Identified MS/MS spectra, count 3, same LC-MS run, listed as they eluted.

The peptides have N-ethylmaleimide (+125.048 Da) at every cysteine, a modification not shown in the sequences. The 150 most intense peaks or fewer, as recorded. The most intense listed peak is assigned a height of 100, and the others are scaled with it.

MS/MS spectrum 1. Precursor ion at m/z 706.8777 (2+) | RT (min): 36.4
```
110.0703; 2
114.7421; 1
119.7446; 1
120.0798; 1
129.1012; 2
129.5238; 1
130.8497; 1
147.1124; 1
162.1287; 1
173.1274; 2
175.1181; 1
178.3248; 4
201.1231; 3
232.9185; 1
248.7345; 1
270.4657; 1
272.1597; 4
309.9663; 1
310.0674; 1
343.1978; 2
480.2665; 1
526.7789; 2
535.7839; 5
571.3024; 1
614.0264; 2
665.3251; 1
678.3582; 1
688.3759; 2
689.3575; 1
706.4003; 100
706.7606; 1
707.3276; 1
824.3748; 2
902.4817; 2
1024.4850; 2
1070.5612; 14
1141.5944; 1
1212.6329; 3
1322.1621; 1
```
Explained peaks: a2 173.13, y1 175.12, b2 201.12, b3 272.16, b4 343.20, y11-H2O++ 526.78, y11++ 535.78, y12++ 571.30, y11 1070.56, y12 1141.59, y13 1212.63
Candidate: TVAAPATSASGPLNR
Reliability: fairly confident
Other possibilities: none in contention

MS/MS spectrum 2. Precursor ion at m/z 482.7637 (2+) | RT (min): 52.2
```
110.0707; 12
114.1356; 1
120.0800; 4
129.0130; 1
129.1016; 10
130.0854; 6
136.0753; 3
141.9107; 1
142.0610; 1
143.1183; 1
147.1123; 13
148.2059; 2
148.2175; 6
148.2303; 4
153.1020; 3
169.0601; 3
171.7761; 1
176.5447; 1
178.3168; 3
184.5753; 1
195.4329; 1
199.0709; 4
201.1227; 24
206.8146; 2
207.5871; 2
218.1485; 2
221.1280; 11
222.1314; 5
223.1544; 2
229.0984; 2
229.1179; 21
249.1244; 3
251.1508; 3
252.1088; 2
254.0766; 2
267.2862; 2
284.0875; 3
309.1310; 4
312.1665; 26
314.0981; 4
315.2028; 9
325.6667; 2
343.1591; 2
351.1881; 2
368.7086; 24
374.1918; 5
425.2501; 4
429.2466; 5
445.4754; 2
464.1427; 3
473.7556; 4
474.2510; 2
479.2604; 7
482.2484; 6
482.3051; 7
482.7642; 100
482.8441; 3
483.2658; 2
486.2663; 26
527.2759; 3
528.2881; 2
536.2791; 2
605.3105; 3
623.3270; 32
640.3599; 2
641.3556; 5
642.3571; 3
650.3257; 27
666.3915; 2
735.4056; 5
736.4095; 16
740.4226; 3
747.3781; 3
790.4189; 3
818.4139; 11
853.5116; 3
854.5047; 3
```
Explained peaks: imm(H) 110.07, y1-H2O 129.10, y1-NH3 130.09, y1 147.11, a2 201.12, y2 218.15, int LH-CO 223.15, b2 229.12, int LH 251.15, int HGN 309.13, y6++ 312.17, y3 315.20, b6++ 325.67, y7++ 368.71, b7++ 374.19, y8++ 425.25, y4 429.25, precursor-H2O++ 473.76, precursor-NH3++ 474.25, b4 479.26, precursor++ 482.76, precursor++ 13C 483.27, y5 486.27, b5 536.28, y6 623.33, b6 650.33, y7 736.41, b7 747.38, a8 790.42, b8 818.41
Candidate: DLLHGNPAK
Reliability: confident
Other possibilities: none in contention

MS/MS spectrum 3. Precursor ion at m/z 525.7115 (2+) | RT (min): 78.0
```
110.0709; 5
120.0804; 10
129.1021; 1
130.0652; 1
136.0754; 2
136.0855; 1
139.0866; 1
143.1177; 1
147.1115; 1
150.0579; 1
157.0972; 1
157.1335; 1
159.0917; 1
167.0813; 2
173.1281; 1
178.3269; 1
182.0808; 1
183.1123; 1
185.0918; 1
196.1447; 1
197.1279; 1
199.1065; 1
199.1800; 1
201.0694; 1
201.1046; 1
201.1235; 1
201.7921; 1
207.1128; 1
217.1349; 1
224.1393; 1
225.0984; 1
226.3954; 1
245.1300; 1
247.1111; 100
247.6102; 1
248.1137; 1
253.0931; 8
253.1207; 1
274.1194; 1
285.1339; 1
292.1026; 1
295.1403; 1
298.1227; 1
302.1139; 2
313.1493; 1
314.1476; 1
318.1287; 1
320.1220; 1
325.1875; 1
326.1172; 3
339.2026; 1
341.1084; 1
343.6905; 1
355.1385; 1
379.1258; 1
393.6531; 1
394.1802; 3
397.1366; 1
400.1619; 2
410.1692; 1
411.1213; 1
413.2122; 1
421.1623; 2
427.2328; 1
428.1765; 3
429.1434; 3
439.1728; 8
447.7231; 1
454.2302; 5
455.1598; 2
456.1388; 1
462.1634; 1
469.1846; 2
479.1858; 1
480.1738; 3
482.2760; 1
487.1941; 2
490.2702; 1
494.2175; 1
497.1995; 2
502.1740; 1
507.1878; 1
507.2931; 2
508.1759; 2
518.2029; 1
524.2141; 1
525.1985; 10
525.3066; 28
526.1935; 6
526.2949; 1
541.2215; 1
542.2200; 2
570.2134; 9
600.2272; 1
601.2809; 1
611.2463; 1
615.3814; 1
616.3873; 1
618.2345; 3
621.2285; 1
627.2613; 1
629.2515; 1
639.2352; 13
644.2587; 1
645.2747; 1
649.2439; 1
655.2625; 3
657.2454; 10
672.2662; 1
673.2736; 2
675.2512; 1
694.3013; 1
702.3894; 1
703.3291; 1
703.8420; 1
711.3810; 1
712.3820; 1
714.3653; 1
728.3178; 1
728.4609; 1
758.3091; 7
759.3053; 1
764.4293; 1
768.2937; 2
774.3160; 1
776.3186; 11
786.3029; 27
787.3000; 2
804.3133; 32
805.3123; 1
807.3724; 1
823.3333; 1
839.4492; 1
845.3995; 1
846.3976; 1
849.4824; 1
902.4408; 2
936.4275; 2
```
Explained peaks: imm(H) 110.07, imm(F) 120.08, y1 150.06, imm(W) 159.09, int FP-CO 217.13, a2 225.10, int FP 245.13, y2 247.11, y2 13C 248.11, b2 253.09, int DW-CO 274.12, int DW 302.11, int WM 318.13, b5-H2O++ 320.12, b6-H2O++ 393.65, y3 394.18, b3-H2O 421.16, b3 439.17, a4 542.22, b4 570.21, a5 629.25, b5-H2O 639.24, b5 657.25, a6 776.32, b6-H2O 786.30, b6-H2O 13C 787.30, b6 804.31, b6 13C 805.31
Candidate: HDWMSFPM
Reliability: confident
Other possibilities: none in contention

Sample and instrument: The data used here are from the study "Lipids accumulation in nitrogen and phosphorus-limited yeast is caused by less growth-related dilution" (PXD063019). The study covers Yarrowia lipolytica and Rhodotorula toruloides. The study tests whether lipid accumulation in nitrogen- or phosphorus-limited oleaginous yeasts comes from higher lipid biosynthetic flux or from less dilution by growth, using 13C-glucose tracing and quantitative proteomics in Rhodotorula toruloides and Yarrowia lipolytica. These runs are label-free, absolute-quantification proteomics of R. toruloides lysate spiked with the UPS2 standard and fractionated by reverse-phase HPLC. Sample conditions: strain: IFO0880; material: cells; method: label-free data-dependent acquisition, Orbitrap Fusion Lumos. Protein digestion was performed with trypsin. Fragmentation type: HCD.